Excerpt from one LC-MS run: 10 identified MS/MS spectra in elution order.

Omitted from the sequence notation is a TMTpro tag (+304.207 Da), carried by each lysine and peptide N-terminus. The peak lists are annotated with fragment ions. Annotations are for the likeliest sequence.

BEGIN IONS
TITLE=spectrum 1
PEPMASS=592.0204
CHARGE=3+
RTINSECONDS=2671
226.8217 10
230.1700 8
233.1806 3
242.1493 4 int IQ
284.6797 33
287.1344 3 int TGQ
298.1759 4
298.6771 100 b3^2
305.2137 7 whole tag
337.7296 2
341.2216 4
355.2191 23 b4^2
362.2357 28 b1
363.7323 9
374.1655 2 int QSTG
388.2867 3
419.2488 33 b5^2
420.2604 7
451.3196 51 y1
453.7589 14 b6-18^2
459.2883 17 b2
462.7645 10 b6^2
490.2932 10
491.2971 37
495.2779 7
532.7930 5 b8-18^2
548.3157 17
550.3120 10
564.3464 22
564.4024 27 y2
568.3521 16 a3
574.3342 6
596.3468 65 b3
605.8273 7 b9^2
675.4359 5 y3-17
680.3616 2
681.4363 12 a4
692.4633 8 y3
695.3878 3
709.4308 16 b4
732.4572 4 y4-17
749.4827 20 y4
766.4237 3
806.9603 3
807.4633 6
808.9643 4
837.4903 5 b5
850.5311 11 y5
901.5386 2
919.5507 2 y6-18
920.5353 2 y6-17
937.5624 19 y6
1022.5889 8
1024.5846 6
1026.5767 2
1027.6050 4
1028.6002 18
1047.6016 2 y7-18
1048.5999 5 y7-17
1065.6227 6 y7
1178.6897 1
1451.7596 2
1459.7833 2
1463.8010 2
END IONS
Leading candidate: GPHIQSTGQIK
Confidence in the match: 99%
Other candidates: none close

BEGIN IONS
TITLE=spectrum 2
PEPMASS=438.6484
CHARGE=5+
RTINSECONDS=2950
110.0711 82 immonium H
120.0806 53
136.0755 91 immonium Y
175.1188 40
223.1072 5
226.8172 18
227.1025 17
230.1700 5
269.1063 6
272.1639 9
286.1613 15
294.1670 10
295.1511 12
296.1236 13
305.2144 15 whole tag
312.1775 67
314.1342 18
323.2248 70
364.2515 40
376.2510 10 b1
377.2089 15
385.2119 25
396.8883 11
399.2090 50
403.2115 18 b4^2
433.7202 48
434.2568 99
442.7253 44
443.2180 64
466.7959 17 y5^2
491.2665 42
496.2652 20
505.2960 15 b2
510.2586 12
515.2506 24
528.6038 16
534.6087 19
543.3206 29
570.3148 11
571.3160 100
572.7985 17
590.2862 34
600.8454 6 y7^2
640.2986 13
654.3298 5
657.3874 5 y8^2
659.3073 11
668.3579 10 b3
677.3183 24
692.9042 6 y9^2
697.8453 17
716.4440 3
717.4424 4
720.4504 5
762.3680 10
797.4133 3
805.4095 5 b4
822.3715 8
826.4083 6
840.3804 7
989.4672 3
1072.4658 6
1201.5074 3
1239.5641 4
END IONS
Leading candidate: AEYHALMHVERPK
Confidence in the match: 99%
Other candidates: none close

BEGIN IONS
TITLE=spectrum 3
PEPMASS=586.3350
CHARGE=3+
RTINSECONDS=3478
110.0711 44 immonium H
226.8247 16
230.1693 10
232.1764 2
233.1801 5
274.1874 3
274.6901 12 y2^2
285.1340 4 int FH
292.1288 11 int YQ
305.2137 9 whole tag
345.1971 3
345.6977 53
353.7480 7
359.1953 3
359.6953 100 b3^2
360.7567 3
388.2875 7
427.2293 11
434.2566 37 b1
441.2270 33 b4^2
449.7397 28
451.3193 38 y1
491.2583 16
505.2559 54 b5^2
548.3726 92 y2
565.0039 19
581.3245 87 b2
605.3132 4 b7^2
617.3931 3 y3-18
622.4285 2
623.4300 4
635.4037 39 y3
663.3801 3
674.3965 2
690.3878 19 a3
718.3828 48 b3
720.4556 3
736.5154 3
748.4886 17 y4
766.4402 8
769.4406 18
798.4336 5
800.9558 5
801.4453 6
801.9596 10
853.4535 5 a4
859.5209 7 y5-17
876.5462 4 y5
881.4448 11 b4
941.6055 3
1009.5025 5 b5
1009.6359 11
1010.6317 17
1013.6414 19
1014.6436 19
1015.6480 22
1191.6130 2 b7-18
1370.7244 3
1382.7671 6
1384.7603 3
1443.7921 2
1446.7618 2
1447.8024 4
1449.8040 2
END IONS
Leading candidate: EFHYQLSPK
Confidence in the match: 99%
Other candidates: none close

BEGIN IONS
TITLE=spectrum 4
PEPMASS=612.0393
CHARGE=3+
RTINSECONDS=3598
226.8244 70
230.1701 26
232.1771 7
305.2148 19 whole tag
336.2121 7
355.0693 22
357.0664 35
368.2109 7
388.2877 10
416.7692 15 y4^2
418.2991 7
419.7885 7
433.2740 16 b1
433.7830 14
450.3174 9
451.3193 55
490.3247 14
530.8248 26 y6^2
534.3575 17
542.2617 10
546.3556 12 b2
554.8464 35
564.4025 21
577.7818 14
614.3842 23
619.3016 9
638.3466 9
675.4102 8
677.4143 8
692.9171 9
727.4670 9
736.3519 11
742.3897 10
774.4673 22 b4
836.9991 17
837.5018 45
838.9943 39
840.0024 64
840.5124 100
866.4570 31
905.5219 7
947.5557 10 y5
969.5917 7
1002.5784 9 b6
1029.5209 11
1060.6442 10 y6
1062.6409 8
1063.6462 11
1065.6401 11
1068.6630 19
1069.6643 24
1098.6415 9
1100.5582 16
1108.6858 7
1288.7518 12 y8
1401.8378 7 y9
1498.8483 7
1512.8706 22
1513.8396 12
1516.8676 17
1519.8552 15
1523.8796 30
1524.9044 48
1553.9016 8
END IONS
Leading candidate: QIIDLDQKPR
Confidence in the match: 90%
Other candidates: none close

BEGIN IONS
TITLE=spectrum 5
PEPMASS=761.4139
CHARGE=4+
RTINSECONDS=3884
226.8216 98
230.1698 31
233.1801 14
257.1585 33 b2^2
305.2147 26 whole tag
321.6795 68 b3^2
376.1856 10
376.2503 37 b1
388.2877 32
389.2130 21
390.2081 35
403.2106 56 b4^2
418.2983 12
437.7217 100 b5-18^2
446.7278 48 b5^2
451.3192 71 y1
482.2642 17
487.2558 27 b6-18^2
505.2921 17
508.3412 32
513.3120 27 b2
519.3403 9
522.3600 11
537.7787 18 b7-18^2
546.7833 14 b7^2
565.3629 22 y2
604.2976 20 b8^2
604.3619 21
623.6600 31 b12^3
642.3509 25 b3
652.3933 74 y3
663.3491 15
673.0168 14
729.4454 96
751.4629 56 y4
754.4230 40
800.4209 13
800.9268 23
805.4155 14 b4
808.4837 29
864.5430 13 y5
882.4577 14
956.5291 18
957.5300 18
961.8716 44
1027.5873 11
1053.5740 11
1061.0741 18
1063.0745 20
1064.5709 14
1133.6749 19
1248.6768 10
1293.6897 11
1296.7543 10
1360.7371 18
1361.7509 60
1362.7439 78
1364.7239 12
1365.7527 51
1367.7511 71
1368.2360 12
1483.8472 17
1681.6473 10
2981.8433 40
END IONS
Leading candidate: AHEYSVTDGGDKFYIVSNK
Confidence in the match: 99%
Other candidates: none close

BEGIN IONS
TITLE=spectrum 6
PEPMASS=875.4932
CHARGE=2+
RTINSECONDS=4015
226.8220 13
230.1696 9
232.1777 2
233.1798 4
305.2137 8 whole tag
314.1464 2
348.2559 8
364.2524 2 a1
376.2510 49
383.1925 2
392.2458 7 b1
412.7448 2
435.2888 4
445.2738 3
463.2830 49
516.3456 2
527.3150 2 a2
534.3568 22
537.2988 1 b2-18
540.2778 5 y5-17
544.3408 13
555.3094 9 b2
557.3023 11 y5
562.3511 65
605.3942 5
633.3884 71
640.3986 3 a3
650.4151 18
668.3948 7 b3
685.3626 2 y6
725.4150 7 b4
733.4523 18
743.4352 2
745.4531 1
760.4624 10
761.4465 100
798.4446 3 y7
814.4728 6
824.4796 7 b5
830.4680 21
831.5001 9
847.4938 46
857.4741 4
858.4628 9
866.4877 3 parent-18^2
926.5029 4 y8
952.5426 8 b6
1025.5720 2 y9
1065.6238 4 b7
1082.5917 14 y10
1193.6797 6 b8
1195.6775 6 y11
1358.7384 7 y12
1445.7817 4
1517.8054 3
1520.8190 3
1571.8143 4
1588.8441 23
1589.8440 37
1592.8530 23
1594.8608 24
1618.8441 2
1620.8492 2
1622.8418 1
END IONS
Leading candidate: SYIGVQIQPGLDR
Confidence in the match: 90%
Other candidates: none close

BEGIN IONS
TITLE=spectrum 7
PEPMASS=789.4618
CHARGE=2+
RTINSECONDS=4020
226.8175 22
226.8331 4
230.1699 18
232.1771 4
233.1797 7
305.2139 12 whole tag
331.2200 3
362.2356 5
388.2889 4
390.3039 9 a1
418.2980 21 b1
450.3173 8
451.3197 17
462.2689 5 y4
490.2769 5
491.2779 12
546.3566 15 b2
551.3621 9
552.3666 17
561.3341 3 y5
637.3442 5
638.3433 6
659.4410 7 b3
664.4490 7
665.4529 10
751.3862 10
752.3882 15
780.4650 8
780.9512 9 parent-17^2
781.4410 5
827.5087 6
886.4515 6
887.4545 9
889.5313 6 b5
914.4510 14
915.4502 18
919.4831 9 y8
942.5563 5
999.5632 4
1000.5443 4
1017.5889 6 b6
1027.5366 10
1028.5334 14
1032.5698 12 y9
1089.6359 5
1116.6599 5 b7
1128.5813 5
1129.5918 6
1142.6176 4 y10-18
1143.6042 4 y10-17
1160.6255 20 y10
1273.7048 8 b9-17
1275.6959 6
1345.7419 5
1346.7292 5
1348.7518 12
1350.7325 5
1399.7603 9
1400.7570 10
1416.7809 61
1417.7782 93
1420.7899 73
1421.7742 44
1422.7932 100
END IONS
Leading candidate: LQLETQVSSLR
Confidence in the match: 99%
Other candidates: none close
Likely interfering peptide: GEFNYLTK (2+, m/z 790.45): y1 451.3197, b2 491.2779, y2 552.3666, b3 638.3433, y3 665.4529, b4 752.3882, b5 915.4502, y5 942.5563, b6 1028.5334

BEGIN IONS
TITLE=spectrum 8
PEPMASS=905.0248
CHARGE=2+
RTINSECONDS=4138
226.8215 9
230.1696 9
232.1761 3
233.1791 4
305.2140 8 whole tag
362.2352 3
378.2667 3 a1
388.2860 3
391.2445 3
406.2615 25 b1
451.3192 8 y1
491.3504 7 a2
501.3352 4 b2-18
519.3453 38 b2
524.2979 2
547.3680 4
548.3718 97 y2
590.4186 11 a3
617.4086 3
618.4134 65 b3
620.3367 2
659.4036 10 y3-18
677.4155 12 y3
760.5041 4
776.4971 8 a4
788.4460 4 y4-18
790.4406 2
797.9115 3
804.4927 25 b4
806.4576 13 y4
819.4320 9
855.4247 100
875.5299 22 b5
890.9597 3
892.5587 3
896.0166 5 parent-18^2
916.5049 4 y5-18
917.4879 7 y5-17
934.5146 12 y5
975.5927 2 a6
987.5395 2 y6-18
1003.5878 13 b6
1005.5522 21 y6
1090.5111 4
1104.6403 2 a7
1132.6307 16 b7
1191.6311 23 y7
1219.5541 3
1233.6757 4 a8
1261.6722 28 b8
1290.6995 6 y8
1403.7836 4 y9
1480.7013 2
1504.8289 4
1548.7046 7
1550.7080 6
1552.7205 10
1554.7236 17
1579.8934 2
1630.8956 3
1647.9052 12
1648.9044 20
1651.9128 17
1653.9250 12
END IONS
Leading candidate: TLVWAQEEPK
Confidence in the match: 99%
Other candidates: none close

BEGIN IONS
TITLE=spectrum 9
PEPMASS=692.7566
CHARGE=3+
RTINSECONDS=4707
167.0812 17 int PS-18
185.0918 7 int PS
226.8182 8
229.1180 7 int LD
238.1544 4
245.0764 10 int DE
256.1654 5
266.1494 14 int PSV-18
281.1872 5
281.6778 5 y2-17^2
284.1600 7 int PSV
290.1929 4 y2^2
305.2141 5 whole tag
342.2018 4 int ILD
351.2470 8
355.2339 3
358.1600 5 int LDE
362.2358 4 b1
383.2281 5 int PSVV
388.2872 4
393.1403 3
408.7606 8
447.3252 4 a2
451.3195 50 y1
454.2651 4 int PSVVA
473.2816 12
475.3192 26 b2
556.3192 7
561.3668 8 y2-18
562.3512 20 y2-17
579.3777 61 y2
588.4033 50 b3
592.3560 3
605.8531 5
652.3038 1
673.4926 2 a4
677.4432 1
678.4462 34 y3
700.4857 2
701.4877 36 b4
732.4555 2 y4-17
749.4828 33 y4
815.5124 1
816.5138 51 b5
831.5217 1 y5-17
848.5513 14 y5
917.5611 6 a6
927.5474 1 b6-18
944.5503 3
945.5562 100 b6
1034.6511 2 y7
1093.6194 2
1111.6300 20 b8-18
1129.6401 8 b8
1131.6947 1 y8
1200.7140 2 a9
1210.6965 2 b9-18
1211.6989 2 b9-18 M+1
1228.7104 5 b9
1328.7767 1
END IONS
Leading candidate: GIILDEPSVVAVQK
Confidence in the match: 99%
Other candidates: none close

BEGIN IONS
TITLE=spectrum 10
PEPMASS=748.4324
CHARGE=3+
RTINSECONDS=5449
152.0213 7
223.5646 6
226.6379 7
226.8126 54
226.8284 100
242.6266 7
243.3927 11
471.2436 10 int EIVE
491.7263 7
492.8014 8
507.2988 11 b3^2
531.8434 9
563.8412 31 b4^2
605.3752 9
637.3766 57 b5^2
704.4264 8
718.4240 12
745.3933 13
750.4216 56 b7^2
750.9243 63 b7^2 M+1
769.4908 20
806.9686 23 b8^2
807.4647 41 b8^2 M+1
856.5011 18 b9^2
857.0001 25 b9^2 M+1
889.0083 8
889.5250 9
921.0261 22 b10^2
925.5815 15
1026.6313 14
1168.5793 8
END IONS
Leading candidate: M[+15.9949]KELFPEIVEVVSV
Confidence in the match: 99%
Other candidates: none close

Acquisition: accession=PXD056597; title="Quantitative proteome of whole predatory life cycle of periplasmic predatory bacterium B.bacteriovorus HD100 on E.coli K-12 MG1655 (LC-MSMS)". Sample from Bdellovibrio bacteriovorus HD100. The digestion used trypsin. Instrument | Orbitrap Fusion Lumos.